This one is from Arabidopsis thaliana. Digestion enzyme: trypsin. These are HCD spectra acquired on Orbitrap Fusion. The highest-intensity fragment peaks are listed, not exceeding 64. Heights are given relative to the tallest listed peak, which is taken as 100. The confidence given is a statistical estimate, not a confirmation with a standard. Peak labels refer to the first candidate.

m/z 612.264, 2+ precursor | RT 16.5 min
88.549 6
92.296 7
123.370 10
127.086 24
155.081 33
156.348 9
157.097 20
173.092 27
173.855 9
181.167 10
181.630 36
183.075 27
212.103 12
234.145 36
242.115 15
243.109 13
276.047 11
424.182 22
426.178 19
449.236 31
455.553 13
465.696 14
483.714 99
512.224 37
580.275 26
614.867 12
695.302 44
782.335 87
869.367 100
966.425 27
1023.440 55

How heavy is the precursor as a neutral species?
The m/z less the proton mass (1.00728), all multiplied by 2, is 1222.513 Da.

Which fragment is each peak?
127.086 internal GP-28
155.081 internal GP
173.092 a2
183.075 b2-18
234.145 y2
242.115 internal GPS
424.182 b5-18
426.178 y8-18(2+)
449.236 y4
483.714 y9(2+)
512.224 y10(2+)
580.275 y5
695.302 y6
782.335 y7
869.367 y8
966.425 y9
1023.440 y10

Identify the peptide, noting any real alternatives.
EAGPSSDMSQSK
Est. probability: 0.99

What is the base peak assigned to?
The signal at m/z 869.367 corresponds to y8, namely the last 8 residues (SSDMSQSK), charge 1+.